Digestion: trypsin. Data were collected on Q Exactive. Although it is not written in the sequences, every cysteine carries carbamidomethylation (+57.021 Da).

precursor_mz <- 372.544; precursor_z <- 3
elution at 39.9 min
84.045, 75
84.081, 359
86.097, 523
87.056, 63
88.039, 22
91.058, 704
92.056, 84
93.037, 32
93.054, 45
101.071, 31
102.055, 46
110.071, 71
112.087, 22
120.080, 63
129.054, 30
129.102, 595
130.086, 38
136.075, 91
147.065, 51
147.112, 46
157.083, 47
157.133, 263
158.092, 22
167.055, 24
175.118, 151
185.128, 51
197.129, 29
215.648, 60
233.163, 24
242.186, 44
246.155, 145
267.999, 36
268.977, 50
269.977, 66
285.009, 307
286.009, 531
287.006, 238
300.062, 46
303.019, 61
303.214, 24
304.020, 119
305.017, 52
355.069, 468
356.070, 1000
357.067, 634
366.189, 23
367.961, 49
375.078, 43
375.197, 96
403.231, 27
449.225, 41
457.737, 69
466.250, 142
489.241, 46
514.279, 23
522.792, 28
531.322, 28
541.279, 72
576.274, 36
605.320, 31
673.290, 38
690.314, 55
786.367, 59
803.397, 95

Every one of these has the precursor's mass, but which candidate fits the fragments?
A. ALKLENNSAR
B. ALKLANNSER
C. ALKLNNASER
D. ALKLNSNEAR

Selected: D, ALKLNSNEAR. In terms of matched b and y ions, the counts are 7 for A, 6 for B, 7 for C and 10 for D.

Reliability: 0.99
Fragment annotation: 84.045 = E-H2O immonium | 84.081 = K-NH3 immonium | 86.097 = L/I immonium | 87.056 = N immonium | 102.055 = E immonium | 112.087 = R-NH3 immonium | 157.133 = a2+ | 158.092 = y1-NH3+ | 175.118 = y1+ | 185.128 = b2+ | 246.155 = y2+ | 375.197 = y3+ | 457.737 = y8-NH3++ | 466.250 = y8++ | 489.241 = y4+ | 514.279 = y9-NH3++ | 522.792 = y9++ | 576.274 = y5+ | 673.290 = y6-NH3+ | 690.314 = y6+ | 786.367 = y7-NH3+ | 803.397 = y7+